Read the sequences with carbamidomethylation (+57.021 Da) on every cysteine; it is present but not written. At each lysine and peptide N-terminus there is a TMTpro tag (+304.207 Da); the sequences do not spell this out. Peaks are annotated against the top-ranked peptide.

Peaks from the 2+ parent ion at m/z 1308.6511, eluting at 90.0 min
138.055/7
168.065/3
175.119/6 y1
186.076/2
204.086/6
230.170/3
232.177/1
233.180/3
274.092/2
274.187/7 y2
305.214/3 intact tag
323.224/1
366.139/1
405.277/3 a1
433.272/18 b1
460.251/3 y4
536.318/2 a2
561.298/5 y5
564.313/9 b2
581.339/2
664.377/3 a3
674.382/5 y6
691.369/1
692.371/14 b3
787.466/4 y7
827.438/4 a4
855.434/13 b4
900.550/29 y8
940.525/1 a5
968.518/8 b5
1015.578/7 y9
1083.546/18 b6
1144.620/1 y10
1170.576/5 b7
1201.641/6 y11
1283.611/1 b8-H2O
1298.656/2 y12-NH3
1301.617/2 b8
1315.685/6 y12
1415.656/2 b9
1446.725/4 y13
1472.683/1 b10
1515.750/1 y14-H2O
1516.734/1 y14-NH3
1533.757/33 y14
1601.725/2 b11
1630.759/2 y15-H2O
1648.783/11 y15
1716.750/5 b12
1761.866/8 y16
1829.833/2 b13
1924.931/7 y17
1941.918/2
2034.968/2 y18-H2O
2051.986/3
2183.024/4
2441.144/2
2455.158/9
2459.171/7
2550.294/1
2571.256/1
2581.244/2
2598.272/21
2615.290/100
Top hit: QMQYLDSMNGEDLLLTGEVR
Probability correct: 99%
Chemical formula: C105[13C]7H183N27[15N]2O38S2; Theoretical neutral mass: 2615.2896 Da; Bonds covered: 18 of 19; Neutral mass: 2615.288 Da; Stretches of unproven order: G17-E18

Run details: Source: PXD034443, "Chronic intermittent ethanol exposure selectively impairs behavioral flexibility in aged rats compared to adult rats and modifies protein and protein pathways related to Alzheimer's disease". The sample comes from Rattus norvegicus. Experimental condition: material: hippocampus; time: aged (70 weeks old at start); tmt mix: ethanol gavage and water gavage rats; fraction: 18. The peptides result from digestion with trypsin. Instrument of acquisition: Q Exactive HF.